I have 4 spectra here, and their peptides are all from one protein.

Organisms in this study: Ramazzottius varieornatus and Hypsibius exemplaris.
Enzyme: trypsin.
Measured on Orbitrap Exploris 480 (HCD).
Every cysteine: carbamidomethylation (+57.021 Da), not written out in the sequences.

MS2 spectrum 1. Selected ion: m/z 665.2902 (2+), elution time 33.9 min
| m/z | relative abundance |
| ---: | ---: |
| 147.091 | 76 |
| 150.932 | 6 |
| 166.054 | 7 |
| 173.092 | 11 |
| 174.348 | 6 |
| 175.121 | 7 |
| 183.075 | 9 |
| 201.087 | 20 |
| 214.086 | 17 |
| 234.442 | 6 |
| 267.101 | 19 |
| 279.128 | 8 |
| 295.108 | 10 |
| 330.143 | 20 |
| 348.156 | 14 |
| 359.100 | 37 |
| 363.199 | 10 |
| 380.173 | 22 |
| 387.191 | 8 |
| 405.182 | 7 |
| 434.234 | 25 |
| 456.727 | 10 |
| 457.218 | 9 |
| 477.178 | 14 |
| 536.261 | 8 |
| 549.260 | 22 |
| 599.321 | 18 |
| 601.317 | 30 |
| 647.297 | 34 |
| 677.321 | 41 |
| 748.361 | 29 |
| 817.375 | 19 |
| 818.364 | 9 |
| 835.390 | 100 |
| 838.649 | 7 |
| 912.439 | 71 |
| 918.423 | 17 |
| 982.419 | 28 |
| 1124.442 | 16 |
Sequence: EAFM[Oxidation]SAQDASTR
How sure: very high
Close rivals: nothing close
Fragment annotation: a2+ at 173.09; y1+ at 175.12; b2-H2O+ at 183.08; b2+ at 201.09; internal FM[Oxidation] at 295.11; b3-H2O+ at 330.14; b3+ at 348.16; y3+ at 363.20; y4+ at 434.23; b4-H2O+ at 477.18; y5+ at 549.26; y6+ at 677.32; y7+ at 748.36; y8-H2O+ at 817.38; y8-NH3+ at 818.36; y8+ at 835.39; y9-CH4SO+ at 918.42; y9+ at 982.42

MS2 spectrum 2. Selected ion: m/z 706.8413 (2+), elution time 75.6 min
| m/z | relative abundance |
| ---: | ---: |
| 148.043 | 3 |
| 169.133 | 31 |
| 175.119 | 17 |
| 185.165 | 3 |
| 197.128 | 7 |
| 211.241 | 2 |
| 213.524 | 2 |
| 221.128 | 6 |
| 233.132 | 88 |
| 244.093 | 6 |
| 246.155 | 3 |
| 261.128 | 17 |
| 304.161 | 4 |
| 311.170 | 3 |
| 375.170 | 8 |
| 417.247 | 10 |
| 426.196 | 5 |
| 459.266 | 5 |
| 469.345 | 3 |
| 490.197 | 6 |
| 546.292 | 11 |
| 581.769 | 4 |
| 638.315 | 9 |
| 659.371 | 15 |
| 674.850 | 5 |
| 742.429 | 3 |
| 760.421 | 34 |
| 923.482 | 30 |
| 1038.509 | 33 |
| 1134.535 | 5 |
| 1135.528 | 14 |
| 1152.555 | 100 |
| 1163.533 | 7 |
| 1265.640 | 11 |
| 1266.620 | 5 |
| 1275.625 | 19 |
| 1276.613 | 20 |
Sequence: M[Oxidation]INDYTLELER
How sure: very high
Close rivals: nothing close
Fragment annotation: y1+ at 175.12; b2-CH4SO+ at 197.13; a2+ at 233.13; b2+ at 261.13; y2+ at 304.16; b3-CH4SO+ at 311.17; b3+ at 375.17; y3+ at 417.25; b4-CH4SO+ at 426.20; b4+ at 490.20; y4+ at 546.29; y5+ at 659.37; y6+ at 760.42; y7+ at 923.48; y8+ at 1038.51; y9-H2O+ at 1134.54; y9-NH3+ at 1135.53; y9+ at 1152.56; y10+ at 1265.64

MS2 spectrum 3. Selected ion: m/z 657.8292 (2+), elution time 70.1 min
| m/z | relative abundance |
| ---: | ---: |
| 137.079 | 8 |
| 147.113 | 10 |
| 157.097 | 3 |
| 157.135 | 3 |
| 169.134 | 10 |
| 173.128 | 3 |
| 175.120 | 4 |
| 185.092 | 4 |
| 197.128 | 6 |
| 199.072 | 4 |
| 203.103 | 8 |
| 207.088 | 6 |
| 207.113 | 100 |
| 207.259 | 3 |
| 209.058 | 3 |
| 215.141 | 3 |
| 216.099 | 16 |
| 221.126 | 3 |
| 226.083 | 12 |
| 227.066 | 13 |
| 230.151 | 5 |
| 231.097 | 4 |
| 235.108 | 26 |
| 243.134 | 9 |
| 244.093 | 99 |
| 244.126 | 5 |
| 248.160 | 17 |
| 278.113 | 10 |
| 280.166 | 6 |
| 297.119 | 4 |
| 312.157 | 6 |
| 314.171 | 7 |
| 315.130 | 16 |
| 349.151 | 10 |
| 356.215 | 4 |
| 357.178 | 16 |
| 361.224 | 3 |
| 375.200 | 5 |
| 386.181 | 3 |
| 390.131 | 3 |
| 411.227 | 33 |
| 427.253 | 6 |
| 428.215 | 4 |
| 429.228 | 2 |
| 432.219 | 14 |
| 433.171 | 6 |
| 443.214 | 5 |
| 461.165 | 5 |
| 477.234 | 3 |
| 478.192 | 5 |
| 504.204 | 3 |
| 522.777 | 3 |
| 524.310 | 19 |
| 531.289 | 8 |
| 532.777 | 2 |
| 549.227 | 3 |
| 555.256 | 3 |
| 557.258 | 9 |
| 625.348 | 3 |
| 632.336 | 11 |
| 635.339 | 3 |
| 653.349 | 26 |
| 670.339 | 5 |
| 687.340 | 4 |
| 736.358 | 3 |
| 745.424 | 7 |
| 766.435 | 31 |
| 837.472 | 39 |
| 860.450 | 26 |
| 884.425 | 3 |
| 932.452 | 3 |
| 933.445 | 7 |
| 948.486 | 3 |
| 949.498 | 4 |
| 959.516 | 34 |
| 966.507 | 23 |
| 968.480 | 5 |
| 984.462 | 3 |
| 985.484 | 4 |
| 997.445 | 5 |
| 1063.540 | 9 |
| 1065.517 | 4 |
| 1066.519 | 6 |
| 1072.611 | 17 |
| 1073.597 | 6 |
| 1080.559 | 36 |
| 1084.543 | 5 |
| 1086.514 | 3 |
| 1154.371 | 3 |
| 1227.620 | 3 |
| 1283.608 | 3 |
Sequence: AYNEALEIYTK
How sure: high
Close rivals: nothing close
Fragment annotation: y1+ at 147.11; a2+ at 207.11; internal LE-CO at 215.14; internal NE-CO at 216.10; internal NE-H2O at 226.08; y2-H2O+ at 230.15; b2+ at 235.11; internal LE at 243.13; internal NE at 244.09; y2+ at 248.16; internal YN at 278.11; internal NEA-H2O at 297.12; internal EAL at 314.17; internal NEA at 315.13; b3+ at 349.15; y3+ at 411.23; internal ALEI at 427.25; internal NEAL at 428.22; internal EALE at 443.21; b4-NH3+ at 461.17; b4+ at 478.19; y4+ at 524.31; b5+ at 549.23; y5-H2O+ at 635.34; y5+ at 653.35; y6+ at 766.44; y7+ at 837.47; y8-NH3+ at 949.50; y8+ at 966.51; y9-NH3+ at 1063.54; y9+ at 1080.56

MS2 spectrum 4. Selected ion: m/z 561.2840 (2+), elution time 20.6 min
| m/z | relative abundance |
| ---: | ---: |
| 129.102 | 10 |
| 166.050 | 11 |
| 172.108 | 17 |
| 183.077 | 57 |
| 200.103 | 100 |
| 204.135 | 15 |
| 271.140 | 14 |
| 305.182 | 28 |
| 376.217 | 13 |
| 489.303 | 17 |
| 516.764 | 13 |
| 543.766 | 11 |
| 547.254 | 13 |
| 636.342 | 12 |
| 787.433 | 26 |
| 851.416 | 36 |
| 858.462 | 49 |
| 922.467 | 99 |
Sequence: AQASQM[Oxidation]LATGK
How sure: very high
Close rivals: nothing close
Fragment annotation: y1-H2O+ at 129.10; a2+ at 172.11; b2-NH3+ at 183.08; b2+ at 200.10; y2+ at 204.14; b3+ at 271.14; y3+ at 305.18; y4+ at 376.22; y5+ at 489.30; y10-H2O++ at 516.76; y6+ at 636.34; y8-CH4SO+ at 787.43; y9+ at 922.47

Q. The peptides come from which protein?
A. Laminin subunit gamma-1 (RvY_00479-1, A0A1D1UH01, Ramazzottius varieornatus).